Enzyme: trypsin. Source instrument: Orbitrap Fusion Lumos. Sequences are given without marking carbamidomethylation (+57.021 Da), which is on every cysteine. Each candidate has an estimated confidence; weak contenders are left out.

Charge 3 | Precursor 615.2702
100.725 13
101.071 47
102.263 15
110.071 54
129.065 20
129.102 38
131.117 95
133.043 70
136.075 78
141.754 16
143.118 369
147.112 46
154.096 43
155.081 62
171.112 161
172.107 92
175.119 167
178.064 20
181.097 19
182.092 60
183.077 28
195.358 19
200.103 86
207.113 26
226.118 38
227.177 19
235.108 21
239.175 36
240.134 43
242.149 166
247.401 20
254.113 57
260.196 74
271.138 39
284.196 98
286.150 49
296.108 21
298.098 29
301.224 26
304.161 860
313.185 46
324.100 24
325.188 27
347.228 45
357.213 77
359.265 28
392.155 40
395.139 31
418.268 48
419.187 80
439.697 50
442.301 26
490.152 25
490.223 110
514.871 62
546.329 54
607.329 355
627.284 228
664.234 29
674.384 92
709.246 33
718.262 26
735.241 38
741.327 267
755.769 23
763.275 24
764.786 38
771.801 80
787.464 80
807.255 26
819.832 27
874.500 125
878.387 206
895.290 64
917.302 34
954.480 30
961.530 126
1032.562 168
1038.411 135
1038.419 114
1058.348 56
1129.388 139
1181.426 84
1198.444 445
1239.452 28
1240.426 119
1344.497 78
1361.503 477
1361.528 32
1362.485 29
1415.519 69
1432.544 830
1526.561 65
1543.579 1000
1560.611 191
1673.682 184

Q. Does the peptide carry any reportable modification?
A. None.

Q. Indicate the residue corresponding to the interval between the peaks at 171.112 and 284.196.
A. It works out to 113.084, which fits leucine or isoleucine (L/I) (residue mass 113.084).

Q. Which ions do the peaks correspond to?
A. y1 (175.119); y2 (304.161); y3 (419.187); y4 (490.223); y5 (627.284); y6 (741.327); y7 (878.387); y7++ (439.697); y8 (1038.419); y9 (1198.444); y10 (1361.503); y11 (1432.544); y12 (1560.611); y13 (1673.682); b2 (171.112); b3 (284.196); y2-H2O (286.150); y9-NH3 (1181.426); y11-NH3 (1415.519); y12-NH3 (1543.579); y12-H2O++ (771.801); a2 (143.118); internal-QA-CO (172.107); internal-QA (200.103); internal-AY-CO (207.113); internal-LL (227.177); internal-AY (235.108); internal-LQ (242.149); internal-YC-CO (296.108); internal-CH (298.098); internal-LQA (313.185); internal-YC (324.100); internal-AYC (395.139); immonium Q (101.071); immonium H (110.071); immonium C(cam) (133.043); immonium Y (136.075)

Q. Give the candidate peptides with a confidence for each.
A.
- GLLQAYCCHNHADER | confident